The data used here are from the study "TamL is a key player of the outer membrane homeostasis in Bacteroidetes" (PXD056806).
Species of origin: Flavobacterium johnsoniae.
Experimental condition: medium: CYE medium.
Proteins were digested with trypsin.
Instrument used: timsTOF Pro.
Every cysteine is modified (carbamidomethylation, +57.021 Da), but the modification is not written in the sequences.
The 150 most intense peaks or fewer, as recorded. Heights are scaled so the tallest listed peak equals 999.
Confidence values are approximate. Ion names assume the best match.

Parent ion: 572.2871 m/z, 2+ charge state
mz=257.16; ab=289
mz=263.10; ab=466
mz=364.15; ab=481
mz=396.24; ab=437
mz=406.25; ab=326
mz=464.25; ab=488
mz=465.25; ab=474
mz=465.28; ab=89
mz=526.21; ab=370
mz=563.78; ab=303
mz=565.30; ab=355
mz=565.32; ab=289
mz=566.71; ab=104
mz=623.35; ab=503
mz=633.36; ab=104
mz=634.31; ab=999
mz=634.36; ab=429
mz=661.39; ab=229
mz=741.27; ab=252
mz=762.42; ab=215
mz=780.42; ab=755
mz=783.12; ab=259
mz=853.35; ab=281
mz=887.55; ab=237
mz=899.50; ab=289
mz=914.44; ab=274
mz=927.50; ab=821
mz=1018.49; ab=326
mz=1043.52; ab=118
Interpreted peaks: [(364.15, "b_3"), (464.25, "y_7^2+"), (563.78, "precursor-17^2+"), (633.36, "y_5"), (741.27, "b_6"), (762.42, "y_6-18"), (780.42, "y_6"), (927.50, "y_7")]
Top candidate: TDFFDDKKK
Match probability: 99%
Molecular formula: C52H78N12O17
Calculated monoisotopic mass: 1142.5608 Da
Precursor mass error: -1.0 ppm
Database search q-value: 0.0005
Species: Flavobacterium johnsoniae
Observed mass: 1142.560 Da